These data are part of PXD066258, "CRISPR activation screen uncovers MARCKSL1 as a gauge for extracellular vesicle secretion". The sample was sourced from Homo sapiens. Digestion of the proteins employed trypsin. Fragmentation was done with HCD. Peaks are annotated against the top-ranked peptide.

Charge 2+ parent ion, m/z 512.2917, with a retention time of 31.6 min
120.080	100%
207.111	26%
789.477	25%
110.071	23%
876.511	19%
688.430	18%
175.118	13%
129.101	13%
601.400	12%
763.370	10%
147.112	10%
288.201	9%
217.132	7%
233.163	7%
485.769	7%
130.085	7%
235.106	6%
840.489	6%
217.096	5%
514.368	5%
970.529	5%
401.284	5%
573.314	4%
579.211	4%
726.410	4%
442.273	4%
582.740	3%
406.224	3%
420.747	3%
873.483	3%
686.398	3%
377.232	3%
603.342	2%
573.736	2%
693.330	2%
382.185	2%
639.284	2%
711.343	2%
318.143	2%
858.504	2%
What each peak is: 175.118 is y(1) +R, 288.201 is y(2) +L, 401.284 is y(3) +L, 514.368 is y(4) +L, 601.400 is y(5) +S, 688.430 is y(6) +S, 789.477 is y(7) +T, 876.511 is y(8) +S, 235.106 is b(2) +FS, 858.504 is y(8)-H2O, 217.096 is b(2)-H2O, 318.143 is b(3)-H2O, 207.111 is a(2), 120.080 is immonium F
Ranking:
1) FSTSSLLLR | 99%
Mods: none | Elemental formula: C46H78N12O14 | Precursor mass error: -7.0 ppm | Intensity explained: 63% | Cleavages seen: 8 of 8 | Taxon: Homo sapiens | Precursor neutral mass: 1022.569 Da | Residues whose order the peaks leave open: none